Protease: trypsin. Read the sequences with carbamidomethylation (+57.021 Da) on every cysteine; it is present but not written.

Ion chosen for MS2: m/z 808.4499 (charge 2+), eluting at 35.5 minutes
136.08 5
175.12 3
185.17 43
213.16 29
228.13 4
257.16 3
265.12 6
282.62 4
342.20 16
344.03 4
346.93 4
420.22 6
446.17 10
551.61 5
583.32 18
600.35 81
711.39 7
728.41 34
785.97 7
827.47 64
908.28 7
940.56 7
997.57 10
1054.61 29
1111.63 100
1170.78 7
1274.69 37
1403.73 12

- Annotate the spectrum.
  175.12,y(1)
600.35,y(6)
728.41,y(7)
827.47,y(8)
940.56,y(9)
1054.61,y(11)
1111.63,y(12)
1274.69,y(13)
1403.73,y(14)
213.16,b(2)
342.20,b(3)
583.32,y(6)-NH3
185.17,a(2)
228.13,VQ internal
136.08,Y immonium

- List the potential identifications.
  LVEYGGGLVQPGASLR
Confidence: very strong

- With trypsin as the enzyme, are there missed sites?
  Missed sites: 0.

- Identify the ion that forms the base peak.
  m/z 1111.63, ion y(12), the last 12 residues (GGGLVQPGASLR), charge 1+.